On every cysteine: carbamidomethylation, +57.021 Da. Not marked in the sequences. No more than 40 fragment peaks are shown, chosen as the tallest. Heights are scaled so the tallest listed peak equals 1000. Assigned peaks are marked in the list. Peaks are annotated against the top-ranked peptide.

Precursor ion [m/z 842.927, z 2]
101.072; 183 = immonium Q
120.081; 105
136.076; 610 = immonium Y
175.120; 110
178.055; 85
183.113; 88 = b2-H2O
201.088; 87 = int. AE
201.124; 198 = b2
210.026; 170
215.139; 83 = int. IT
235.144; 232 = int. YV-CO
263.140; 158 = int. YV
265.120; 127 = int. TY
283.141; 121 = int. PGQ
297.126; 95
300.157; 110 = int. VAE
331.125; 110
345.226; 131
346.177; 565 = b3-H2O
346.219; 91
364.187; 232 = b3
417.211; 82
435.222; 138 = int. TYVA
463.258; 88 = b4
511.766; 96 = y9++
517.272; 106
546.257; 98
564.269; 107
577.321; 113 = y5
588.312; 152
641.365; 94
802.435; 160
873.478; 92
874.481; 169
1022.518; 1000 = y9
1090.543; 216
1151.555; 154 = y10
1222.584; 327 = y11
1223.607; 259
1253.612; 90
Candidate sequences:
- VTYVAEPGQYSITEK	90%
Monoisotopic mass: 1683.8356 Da | Cleavages seen: 6 of 14 | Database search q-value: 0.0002 | Neutral mass: 1683.839 Da | Order not shown by the fragments: V1-T2, P7-Y10, S11-K15

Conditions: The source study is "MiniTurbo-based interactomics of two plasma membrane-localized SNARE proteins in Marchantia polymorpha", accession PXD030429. Sample organism: Marchantia polymorpha. The protease here was trypsin. Instrument: Q Exactive; fragmentation: HCD.